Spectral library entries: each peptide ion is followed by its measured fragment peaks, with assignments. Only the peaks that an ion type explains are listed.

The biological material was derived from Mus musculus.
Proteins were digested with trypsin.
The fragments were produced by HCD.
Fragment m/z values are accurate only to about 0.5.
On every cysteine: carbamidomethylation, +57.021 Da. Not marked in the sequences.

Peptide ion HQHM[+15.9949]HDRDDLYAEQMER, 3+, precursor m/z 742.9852
(110.14 100) Imm-H
(175.26 55) y1
(248.09 35) b2-18
(249.13 67) b2-17
(266.20 99) b2
(537.21 22) b8^2+
(563.11 71) y4
(594.82 64) b9^2+
(651.21 27) b10^2+
(692.22 30) y5
(697.42 60) y16^3+
(713.50 87) y11^2+
(763.34 30) y6
(771.30 49) y12^2+
(839.53 82) y13^2+
(912.99 47) y14^2+
(926.34 44) y7
(981.66 62) y15^2+
ID confidence: almost certain

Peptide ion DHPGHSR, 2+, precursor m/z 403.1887
(110.10 6) Imm-H
(175.18 6) y1
(225.18 20) a2
(235.09 9) b2-18
(236.09 16) b2-17
(253.16 62) b2
(262.27 3) y2
(277.23 11) y5^2+
(350.26 5) b3
(394.34 13) p-18^2+
(456.20 8) y4
(535.32 3) y5-18
(536.26 5) y5-17
(553.23 100) y5
(554.24 24) y5 isotope
ID confidence: almost certain